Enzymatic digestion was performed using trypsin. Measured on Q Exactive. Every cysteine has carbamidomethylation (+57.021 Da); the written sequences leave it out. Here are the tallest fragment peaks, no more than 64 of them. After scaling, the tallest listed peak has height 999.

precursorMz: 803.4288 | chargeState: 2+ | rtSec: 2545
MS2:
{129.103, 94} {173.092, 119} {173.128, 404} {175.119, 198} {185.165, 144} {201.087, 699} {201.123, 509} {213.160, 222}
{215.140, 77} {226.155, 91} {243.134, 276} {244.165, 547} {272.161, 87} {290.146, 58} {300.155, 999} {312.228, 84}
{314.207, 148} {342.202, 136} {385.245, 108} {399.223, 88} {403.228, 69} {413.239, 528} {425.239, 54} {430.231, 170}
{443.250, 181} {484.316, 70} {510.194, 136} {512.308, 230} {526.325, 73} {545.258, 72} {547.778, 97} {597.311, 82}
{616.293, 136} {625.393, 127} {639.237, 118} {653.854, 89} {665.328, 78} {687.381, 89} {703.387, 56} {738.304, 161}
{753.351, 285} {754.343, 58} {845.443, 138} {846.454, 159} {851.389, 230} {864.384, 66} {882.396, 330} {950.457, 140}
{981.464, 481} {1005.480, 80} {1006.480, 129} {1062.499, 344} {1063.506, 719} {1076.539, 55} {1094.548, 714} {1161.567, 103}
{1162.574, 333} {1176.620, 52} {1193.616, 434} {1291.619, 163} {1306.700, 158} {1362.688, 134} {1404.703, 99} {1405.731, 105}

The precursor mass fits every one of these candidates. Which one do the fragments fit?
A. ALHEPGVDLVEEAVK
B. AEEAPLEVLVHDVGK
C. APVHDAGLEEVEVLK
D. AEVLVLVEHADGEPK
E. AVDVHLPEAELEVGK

D, that is, AEVLVLVEHADGEPK. b and y ions matched to peaks: 0 for A, 2 for B, 0 for C, 21 for D and 0 for E.

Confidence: 99%
Ion assignments: y1-18 at 129.10; a2 at 173.09; int. VL-28 at 185.17; b2 at 201.09; int. VL at 213.16; y2-18 at 226.16; y2 at 244.17; a3 at 272.16; b3 at 300.16; int. VLV at 312.23; int. EVL at 342.20; a4 at 385.25; b4 at 413.24; y4 at 430.23; a5 at 484.32; b5 at 512.31; y5 at 545.26; y10^2+ at 547.78; y11^2+ at 597.31; y6 at 616.29; b6 at 625.39; y12^2+ at 653.85; y13^2+ at 703.39; y7 at 753.35; y8-18 at 864.38; y8 at 882.40; y9 at 981.46; y10-18 at 1076.54; y10 at 1094.55; b11 at 1176.62; y11 at 1193.62; y12 at 1306.70; b13 at 1362.69
Likely co-fragmented peptide: TVLEVGCGTGQVLDR [z=2] - y1 at 175.12; b2 at 201.12; y2 at 290.15; b3 at 314.21; y3 at 403.23; b4 at 443.25; y6 at 687.38; y8 at 845.44; y9 at 1005.48; y10 at 1062.50; y11 at 1161.57